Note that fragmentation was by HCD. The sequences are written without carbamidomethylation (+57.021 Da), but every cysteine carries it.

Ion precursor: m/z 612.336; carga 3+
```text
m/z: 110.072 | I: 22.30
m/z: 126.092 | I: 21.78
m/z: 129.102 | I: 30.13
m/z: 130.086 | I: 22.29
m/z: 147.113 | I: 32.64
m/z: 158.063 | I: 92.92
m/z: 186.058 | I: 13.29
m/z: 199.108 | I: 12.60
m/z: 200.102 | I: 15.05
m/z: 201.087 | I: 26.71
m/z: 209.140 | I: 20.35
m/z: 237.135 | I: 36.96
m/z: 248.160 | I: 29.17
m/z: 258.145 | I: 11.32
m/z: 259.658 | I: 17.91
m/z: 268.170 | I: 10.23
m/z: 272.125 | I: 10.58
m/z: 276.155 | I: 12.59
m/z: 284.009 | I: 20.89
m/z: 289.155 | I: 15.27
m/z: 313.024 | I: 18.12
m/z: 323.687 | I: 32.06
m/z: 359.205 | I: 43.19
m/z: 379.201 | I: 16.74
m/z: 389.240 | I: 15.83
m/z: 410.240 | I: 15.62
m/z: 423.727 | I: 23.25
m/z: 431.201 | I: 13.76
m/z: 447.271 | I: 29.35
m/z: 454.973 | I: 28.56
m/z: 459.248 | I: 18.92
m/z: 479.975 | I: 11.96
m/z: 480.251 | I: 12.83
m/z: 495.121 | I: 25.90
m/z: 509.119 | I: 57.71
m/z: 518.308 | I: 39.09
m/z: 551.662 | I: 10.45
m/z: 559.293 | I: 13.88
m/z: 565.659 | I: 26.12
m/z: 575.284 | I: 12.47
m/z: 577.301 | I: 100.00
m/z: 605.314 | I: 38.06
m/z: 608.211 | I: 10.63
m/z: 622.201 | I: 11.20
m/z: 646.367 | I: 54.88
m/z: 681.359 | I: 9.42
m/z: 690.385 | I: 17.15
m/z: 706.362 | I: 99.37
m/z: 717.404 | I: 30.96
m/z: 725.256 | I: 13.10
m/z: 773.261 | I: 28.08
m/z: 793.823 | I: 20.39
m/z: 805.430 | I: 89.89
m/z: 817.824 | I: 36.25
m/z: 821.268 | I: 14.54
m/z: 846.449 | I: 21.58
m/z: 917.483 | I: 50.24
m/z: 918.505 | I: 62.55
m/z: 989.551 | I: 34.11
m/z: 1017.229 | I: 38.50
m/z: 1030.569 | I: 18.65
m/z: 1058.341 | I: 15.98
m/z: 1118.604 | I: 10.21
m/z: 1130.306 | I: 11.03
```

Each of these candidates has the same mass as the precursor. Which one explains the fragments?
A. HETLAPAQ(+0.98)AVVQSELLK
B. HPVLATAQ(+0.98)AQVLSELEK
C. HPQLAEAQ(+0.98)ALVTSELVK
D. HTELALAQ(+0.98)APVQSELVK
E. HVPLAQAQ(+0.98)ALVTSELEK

HVPLAQAQ(+0.98)ALVTSELEK, option E. Ion types: b and y; matched: 4 for A, 9 for B, 1 for C, 1 for D and 21 for E.

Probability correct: 0.99
Explained peaks:
110.072: imm. H
129.102: y1-H2O
130.086: y1-NH3
147.113: y1
200.102: AQ internal
201.087: AQ(+0.98) internal
209.140: a2
237.135: b2
258.145: y2-H2O
259.658: b5^2+
272.125: AQ(+0.98)A internal
276.155: y2
323.687: b6^2+
359.205: b7^2+
389.240: y3
410.240: PLAQ internal
423.727: b8^2+
447.271: b4
459.248: b9^2+
518.308: b5
605.314: y5
646.367: b6
706.362: y6
717.404: b7
805.430: y7
846.449: b8
917.483: b9
989.551: y9
1030.569: b10
1118.604: y10